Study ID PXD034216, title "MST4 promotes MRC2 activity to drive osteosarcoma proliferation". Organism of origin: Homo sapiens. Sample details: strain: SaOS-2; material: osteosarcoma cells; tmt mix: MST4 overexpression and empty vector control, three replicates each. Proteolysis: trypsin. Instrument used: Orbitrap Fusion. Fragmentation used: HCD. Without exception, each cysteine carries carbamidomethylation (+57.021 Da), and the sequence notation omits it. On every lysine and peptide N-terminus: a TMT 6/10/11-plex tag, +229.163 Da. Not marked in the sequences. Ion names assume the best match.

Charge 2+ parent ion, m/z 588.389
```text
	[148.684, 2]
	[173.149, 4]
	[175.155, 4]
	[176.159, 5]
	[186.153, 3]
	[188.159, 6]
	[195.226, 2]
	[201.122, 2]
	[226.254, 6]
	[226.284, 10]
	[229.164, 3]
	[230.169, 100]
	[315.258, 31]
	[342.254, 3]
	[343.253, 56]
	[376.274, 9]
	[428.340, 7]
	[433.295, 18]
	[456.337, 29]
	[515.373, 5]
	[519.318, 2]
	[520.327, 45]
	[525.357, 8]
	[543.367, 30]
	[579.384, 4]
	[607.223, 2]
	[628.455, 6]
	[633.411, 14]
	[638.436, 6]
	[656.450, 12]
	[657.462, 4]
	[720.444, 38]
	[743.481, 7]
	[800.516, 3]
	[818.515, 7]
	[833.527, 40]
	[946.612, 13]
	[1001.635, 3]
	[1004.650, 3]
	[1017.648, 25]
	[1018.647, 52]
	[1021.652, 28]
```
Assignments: 230.169 -> whole tag, 343.253 -> b1, 520.327 -> y3, 833.527 -> y6, 720.444 -> y5, 315.258 -> a1, 543.367 -> b3, 456.337 -> b2, 433.295 -> y2, 633.411 -> y4, 656.450 -> b4, 376.274 -> y1, 525.357 -> b3-18, 428.340 -> a2, 743.481 -> b5, 628.455 -> a4, 638.436 -> b4-18, 515.373 -> a3, 579.384 -> prec-18(2+), 201.122 -> int(LS)
Best candidate: LLSISGK, 30%; else ILSLSGK, 30%; else LLSLSGK, 30%
Measured neutral mass: 1174.763 Da